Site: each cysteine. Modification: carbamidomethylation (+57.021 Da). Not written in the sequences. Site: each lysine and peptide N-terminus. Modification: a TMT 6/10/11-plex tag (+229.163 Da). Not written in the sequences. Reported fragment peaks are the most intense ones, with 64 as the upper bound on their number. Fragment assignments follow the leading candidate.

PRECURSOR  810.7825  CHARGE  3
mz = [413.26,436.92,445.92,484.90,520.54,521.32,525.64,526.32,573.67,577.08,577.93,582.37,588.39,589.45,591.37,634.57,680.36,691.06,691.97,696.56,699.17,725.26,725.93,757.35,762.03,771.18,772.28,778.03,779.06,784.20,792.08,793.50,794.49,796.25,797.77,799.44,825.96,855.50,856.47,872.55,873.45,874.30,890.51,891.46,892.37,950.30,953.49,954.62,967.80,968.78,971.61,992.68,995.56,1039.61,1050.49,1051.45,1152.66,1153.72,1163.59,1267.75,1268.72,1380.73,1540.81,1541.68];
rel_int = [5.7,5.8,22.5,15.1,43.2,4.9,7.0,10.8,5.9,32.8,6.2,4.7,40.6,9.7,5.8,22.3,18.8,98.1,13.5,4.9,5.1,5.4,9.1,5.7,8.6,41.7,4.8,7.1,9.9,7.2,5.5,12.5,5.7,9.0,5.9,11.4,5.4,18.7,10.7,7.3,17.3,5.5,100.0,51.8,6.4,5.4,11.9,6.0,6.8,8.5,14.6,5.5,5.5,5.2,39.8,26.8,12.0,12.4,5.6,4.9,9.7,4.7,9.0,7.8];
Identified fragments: 591.37 (y3 +TNK), 793.50 (y5 +SD), 890.51 (y6 +P), 445.92 (y6++), 1050.49 (y7 +C), 1163.59 (y8 +L), 582.37 (y8++), 696.56 (y10++ +LD), 588.39 (b4), 855.50 (b7 +PGI), 484.90 (b8++ +L), 1039.61 (b9 +A), 520.54 (b9++), 1152.66 (b10 +L), 577.08 (b10++), 1267.75 (b11 +D), 634.57 (b11++), 1380.73 (b12 +L), 691.06 (b12++), 1540.81 (b13 +C), 771.18 (b13++), 872.55 (y6-H2O), 762.03 (b13-H2O++), 873.45 (y14++ or y6-NH3), 589.45 (b4 isotope), 794.49 (y5 isotope), 856.47 (b7 isotope), 891.46 (y6 isotope), 1051.45 (y7 isotope), 1541.68 (b13 isotope)
Call: SASIPGILALDLCPSDTNK
Probability correct: 0.99
Lower-ranked matches: nothing close
Monoisotopic mass: 2429.3242 Da | Precursor mass error: +0.6 ppm | Organism: Homo sapiens | Precursor neutral mass: 2429.326 Da | Termini: one end was not made by the enzyme | Order taken from the database: S1-I4, P5-I7, S15-D16, T17-K19

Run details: This sample is of Homo sapiens origin. The sample: fraction: 18. Digestion was done with trypsin. Instrument: Orbitrap Fusion Lumos (fragmentation by CID). Low-resolution MS/MS; allow 0.5 m/z on fragment masses.